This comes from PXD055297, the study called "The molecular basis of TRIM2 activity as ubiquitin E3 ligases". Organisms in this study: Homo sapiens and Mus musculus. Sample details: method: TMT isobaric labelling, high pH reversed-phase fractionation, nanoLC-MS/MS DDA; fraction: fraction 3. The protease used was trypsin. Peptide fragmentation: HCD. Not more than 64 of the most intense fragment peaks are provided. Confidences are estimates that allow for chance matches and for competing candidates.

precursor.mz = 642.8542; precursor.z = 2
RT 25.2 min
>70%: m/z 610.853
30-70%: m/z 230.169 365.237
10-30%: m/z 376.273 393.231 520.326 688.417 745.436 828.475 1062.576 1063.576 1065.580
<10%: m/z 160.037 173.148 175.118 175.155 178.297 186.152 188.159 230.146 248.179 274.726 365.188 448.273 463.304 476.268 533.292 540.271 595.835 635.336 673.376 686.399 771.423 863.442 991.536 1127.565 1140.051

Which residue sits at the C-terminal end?
K, that is, lysine.

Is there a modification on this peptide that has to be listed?
Yes, this peptide carries a TMT 6/10/11-plex tag on the N-terminus, oxidation on M2 and a TMT 6/10/11-plex tag on K8.

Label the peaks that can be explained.
y1: 376.273
y2: 463.304
y3: 520.326
y5: 688.417
y6: 745.436
b1: 393.231
b2: 540.271
y7-CH4SO: 828.475
b2-CH4SO: 476.268
b3-CH4SO: 533.292
a1: 365.237
prec-CH4SO++: 610.853
tag ion: 230.169

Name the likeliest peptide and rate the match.
* (tmt)-YM(ox)GPAGSK(tmt)	0.99

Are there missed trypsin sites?
Count: 0.

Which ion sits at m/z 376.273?
At m/z 376.273: y1, corresponding to the last residue (K), charge 1+.